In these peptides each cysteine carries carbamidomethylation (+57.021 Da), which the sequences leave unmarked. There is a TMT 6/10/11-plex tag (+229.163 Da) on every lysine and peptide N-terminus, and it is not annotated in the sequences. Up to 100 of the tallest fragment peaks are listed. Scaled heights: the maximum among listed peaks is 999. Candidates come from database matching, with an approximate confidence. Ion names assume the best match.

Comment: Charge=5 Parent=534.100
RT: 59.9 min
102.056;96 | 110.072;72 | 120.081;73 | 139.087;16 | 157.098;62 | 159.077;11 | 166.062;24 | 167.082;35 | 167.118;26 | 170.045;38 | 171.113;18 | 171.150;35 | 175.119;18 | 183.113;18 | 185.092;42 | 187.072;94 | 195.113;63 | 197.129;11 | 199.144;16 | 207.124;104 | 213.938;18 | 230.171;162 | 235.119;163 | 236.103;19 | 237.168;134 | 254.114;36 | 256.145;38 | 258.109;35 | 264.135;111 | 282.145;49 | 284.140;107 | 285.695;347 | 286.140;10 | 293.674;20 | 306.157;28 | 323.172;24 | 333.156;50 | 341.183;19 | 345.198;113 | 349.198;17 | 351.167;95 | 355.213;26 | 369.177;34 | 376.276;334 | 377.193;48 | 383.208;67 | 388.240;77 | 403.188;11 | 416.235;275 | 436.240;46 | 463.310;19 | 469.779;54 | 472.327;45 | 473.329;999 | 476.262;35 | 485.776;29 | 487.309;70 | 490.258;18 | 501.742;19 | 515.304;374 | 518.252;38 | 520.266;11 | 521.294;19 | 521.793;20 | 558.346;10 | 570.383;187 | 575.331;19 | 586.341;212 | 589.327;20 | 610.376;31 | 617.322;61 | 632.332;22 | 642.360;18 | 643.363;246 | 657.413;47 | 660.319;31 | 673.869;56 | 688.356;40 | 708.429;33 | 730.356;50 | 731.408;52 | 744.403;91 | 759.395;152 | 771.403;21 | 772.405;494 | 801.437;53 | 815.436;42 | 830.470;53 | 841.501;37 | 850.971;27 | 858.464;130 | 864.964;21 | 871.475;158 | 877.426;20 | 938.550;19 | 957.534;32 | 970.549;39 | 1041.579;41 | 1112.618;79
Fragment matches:
  102.056 immonium E
  110.072 immonium H
  157.098 int PS-CO
  159.077 int GE-CO
  167.082 int PS-H2O
  167.118 int PP-CO
  171.113 int AV
  171.150 int VV-CO
  185.092 int PS
  187.072 int GE
  195.113 int PP
  197.129 int VP
  199.144 int VV
  207.124 int PH-CO
  230.171 intact tag
  235.119 int PH
  237.168 y2++
  256.145 int PW-CO
  258.109 int AGE
  264.135 int PPS-H2O
  282.145 int PPS
  284.140 int PW
  285.695 y3++
  286.140 int GEV
  306.157 int APH
  345.198 b1
  369.177 int PPSS
  376.276 y1
  377.193 int AAPH
  383.208 int PWV
  388.240 a2
  416.235 b2
  469.779 y7++
  473.329 y2
  487.309 a3
  515.304 b3
  518.252 int PHPW
  520.266 int HPWV
  558.346 a4
  570.383 y3
  586.341 b4
  617.322 int PHPWV
  643.363 b5
  657.413 y4
  673.869 b12++
  772.405 b6
  815.436 b14++
  841.501 y6
  864.964 b15++
  871.475 b7
  938.550 y7
  970.549 b8
  1041.579 b9
  1112.618 b10
Proposed peptide: DAVAGEVVAAPHPWVPPSSPPK
Conf.: secure
Other possibilities: -
Modified residues: only the fixed ones; Backbone bonds with an ion: 18 of 21; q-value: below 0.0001; Source protein: Junctional sarcoplasmic reticulum protein 1 (Jsrp1, Q3MI48); Organism: Mus musculus; Precursor neutral mass: 2665.464 Da

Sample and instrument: The sample was taken from Mus musculus. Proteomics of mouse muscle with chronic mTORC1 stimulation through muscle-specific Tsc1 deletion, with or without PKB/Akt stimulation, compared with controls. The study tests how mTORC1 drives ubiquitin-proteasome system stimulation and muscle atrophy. Sample conditions: material: skeletal muscle. Digestion was done with trypsin. The measurements were made on Q Exactive HF.